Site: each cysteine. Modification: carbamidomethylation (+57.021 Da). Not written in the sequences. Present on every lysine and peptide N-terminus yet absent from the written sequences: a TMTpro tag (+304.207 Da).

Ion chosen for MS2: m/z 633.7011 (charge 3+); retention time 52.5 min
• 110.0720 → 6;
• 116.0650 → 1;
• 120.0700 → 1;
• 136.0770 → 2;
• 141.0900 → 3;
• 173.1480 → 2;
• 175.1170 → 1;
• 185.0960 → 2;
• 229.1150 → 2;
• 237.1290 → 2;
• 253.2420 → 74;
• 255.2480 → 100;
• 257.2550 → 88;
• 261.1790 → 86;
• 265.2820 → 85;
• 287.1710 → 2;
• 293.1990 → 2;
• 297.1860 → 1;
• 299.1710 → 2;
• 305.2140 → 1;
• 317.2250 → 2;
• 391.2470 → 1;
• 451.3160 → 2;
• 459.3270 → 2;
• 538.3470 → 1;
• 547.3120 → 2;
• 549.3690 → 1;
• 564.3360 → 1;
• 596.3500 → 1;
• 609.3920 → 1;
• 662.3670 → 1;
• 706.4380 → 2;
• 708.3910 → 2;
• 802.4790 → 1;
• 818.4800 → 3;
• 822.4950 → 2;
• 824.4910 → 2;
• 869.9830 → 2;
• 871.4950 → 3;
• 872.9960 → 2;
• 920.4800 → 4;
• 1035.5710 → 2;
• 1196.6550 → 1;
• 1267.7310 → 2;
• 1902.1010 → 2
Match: GGQKPDCPK - 0.90
PTMs: only the fixed ones
Monoisotopic mass: 1898.0866 Da
Mass error: -2.7 ppm
Intensity explained: 2%
Bond coverage: 4 of 8
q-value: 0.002
Measured neutral mass: 1898.081 Da
Assigned peaks: y(5) 920.4800 | b(3) 547.3120 | y(1) 451.3160 | y(3) 708.3910 | cleaved tag 305.2140 | b(6)^2+ 596.3500

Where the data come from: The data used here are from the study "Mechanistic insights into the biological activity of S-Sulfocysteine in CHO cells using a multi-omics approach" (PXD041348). The sample analysed here came from Cricetulus griseus. Conditions of this sample: run type: fraction series; strain: CHO-K1 GS; material: cells; extract: tryptic peptides, high pH reversed-phase fraction; fraction: fraction 3. Enzymatic digestion was performed using trypsin. MS instrument: timsTOF Pro.